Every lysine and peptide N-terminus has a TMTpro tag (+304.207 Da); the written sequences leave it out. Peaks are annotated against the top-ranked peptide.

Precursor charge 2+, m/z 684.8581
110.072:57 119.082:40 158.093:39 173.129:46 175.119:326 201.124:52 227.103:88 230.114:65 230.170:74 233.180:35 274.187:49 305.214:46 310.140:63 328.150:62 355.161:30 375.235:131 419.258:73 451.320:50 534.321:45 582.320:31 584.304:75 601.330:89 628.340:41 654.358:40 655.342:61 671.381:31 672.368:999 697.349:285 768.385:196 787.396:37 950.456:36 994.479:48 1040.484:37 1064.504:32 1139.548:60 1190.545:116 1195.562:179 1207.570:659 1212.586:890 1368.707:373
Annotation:
175.119 y1 +R
274.187 y2 +V
375.235 y3 +T
601.330 y5 +PE
672.368 y6 +A
787.396 y7 +D
950.456 y8 +Y
419.258 b1 +N
582.320 b2 +Y
697.349 b3 +D
768.385 b4 +A
994.479 b6 +PE
158.093 y1-NH3
584.304 y5-NH3
654.358 y6-H2O
655.342 y6-NH3
1368.707 precursor
173.129 int(TV-CO)
201.124 int(TV)
227.103 int(PE)
310.140 int(PET-H2O)
328.150 int(PET)
305.214 cleaved tag
Sequence: NYDAPETVR 99%
Mods: only the fixed ones; Molecular formula: C53[13C]7H94N14[15N]2O20; Theoretical neutral mass: 1367.7006 Da; Bond coverage: 7 of 8; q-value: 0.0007; Residues whose order the peaks leave open: P5-E6

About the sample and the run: The biological source of the sample is Homo sapiens. Digestion enzyme: trypsin. The data come from Q Exactive HF-X. Multiply charged fragments may be listed at their singly charged m/z, since the data were charge-deconvoluted.